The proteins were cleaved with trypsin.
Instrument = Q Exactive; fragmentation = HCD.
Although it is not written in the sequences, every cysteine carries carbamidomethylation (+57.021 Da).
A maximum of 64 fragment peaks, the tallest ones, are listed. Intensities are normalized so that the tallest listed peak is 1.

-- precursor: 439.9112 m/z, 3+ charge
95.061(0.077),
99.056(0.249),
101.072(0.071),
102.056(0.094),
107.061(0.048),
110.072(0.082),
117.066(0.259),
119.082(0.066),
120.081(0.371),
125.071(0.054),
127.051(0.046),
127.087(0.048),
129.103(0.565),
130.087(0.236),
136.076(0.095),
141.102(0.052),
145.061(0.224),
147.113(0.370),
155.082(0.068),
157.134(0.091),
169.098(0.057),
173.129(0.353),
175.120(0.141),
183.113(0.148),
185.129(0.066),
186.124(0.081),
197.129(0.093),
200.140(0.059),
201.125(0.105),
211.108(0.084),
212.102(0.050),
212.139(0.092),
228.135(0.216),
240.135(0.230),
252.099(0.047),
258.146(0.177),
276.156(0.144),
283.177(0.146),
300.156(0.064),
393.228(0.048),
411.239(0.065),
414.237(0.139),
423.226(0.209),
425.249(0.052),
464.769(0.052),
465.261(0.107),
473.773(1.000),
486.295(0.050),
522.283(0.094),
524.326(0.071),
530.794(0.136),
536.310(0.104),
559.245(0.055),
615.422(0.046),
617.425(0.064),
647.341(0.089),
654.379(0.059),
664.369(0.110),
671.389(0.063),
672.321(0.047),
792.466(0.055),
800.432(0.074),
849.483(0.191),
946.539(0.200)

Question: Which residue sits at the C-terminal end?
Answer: K (lysine).

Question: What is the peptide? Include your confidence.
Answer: GSLNPGKQLFEK
Estimated probability: 99%

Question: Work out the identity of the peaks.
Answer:
| m/z | ion |
|---|---|
| 473.773 | y(8)++ |
| 129.103 | y(1)-H2O |
| 120.081 | imm(F) |
| 147.113 | y(1) |
| 173.129 | internal-SL-CO |
| 117.066 | a(2) |
| 130.087 | y(1)-NH3 |
| 240.135 | b(3)-H2O |
| 145.061 | b(2) |
| 228.135 | internal-LN |
| 423.226 | y(3) |
| 946.539 | y(8) |
| 849.483 | y(7) |
| 258.146 | b(3) |
| 183.113 | internal-SL-H2O |
| 283.177 | internal-PGK |
| 276.156 | y(2) |
| 530.794 | y(9)++ |
| 664.369 | y(5) |
| 465.261 | y(8)-NH3++ |
| 201.125 | internal-SL |
| 536.310 | y(4) |
| 102.056 | imm(E) |
| 522.283 | y(9)-NH3++ |
| 647.341 | y(5)-NH3 |
| 186.124 | internal-GK |
| 101.072 | imm(Q) |
| 155.082 | internal-PG |
| 411.239 | internal-PGKQ |
| 671.389 | internal-PGKQLF |
| 200.140 | internal-LN-CO |
| 792.466 | y(6) |
| 464.769 | y(8)-H2O++ |
| 425.249 | y(7)++ |
| 212.102 | internal-NP |
| 127.087 | internal-PG-CO |
| 127.051 | b(2)-H2O |

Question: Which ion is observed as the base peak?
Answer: That's y(8)++ at m/z 473.773, in other words the last 8 residues (PGKQLFEK), charge 2+.

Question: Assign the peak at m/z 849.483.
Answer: m/z 849.483 corresponds to y(7), i.e. the last 7 residues (GKQLFEK), charge 1+.

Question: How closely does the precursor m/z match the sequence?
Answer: Referenced to the computed m/z of 439.9102, the error is +2.2 ppm.

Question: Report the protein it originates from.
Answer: Hexokinase HKDC1 (HKDC1, Q2TB90, Homo sapiens), residues 284 to 295 (other genes whose proteins hold it: 5).